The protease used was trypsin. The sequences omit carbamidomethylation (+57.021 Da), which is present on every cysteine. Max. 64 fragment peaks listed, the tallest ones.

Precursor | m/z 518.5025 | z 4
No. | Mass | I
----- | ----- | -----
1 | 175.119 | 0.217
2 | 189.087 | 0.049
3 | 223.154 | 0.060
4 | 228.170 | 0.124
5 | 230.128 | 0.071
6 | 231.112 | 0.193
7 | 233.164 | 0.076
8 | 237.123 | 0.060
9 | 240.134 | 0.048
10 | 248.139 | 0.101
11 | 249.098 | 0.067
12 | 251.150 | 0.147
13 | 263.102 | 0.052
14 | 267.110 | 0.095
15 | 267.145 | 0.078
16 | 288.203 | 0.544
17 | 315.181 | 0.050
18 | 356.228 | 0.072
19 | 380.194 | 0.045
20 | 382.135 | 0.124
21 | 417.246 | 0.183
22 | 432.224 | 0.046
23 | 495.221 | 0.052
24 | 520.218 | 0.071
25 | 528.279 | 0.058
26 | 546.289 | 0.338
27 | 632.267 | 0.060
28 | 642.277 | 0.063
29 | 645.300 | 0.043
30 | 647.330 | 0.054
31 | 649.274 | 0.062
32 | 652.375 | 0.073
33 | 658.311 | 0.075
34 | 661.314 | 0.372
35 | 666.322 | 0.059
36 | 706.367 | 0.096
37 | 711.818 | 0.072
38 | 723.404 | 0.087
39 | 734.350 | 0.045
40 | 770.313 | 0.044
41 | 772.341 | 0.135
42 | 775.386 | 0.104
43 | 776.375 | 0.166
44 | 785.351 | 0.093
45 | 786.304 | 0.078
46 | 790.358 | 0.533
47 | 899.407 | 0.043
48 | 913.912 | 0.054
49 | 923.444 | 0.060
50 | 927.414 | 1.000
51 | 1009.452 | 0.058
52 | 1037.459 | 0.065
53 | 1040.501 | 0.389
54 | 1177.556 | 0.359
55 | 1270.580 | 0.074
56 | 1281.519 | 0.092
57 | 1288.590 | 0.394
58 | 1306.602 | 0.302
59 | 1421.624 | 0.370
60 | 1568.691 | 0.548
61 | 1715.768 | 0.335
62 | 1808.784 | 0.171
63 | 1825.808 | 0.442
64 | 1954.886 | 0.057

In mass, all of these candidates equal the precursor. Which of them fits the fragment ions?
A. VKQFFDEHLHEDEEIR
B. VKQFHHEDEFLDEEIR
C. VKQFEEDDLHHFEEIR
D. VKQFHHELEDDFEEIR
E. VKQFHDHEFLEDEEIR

A, which is VKQFFDEHLHEDEEIR.

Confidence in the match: secure
Labelled peaks: y1 at 175.12; internal-HL-CO at 223.15; b2 at 228.17; internal-EH-H2O at 249.10; internal-HL at 251.15; internal-FD at 263.10; internal-EH at 267.11; y2 at 288.20; b3 at 356.23; internal-EHL at 380.19; internal-DEH at 382.14; y3 at 417.25; internal-DEHL at 495.22; y4-H2O at 528.28; y4 at 546.29; y5 at 661.31; y6-H2O at 772.34; y6 at 790.36; y7 at 927.41; y8 at 1040.50; y9 at 1177.56; y10-H2O at 1288.59; y10 at 1306.60; y11 at 1421.62; y12 at 1568.69; y13 at 1715.77; y14-H2O at 1825.81; y15-NH3 at 1954.89